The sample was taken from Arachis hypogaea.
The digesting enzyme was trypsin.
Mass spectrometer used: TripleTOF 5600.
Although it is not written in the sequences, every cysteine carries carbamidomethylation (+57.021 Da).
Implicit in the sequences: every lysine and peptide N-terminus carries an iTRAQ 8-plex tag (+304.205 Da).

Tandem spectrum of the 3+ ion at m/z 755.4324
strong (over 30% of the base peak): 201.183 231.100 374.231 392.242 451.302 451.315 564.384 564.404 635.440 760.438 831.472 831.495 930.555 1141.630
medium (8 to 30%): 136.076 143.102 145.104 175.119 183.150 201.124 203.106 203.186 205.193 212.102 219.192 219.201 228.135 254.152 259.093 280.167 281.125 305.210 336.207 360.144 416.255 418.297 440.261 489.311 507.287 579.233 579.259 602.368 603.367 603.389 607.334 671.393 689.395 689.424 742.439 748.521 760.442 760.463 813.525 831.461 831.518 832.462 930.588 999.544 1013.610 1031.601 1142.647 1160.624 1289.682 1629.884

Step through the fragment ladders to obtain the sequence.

The precursor appears at m/z 755.4324 with charge 3+; its neutral mass is 2263.275 Da.

y ladder (C-terminus first), start = water + proton (19.018):
y1 451.315: +432.297 = K(+304.21)
y2 564.404: +113.089 = L/I
y3 635.440: +71.036 = A
y4 748.521: +113.081 = L/I
Step from the final y ion to the whole peptide (MH+): 1515.76 = residues not identified by this step

b fragments, read from the N-terminus, starting with one proton (1.007):
b1 392.242: +391.235 = S with the terminal +304.21
b ion 689.424: +297.182 = residues not identified by this step
b ion 760.442: +71.018 = A
b ion 831.495: +71.053 = A
b ion 930.555: +99.060 = V
b ion 1031.601: +101.046 = T
b ion 1160.624: +129.023 = E
b ion 1289.682: +129.058 = E
b ion 1629.884: +340.202 = residues not identified by this step
Gap between the last b ion and the whole peptide (MH+, less water): 616.39 = residues not identified by this step

b 1289.682 plus y 748.521 differs from the neutral mass plus two protons by 227.09 = residues not identified by this step

Putting the steps together: S{297.182}AAVTEE{227.09}LALK. This is not a full sequence. L stands for leucine or isoleucine, which have the same mass.

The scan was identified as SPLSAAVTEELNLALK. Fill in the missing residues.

Gap 297.182 -> PLS (297.169)
Gap 227.09 -> LN (227.127)
Peptide mass: 2263.325 Da (calculated).

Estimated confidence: 0.90
Assignments: 451.315 (y1 +K) | 564.404 (y2 +L) | 635.440 (y3 +A) | 748.521 (y4 +L) | 392.242 (b1 +S) | 689.424 (b4 +PLS) | 760.442 (b5 +A) | 831.495 (b6 +A) | 930.555 (b7 +V) | 1031.601 (b8 +T) | 1160.624 (b9 +E) | 1289.682 (b10 +E) | 1629.884 (b13 +LNL) | 671.393 (b4-H2O) | 742.439 (b5-H2O) | 1013.610 (b8-H2O) | 1142.647 (b9-H2O) | 305.210 (tag ion)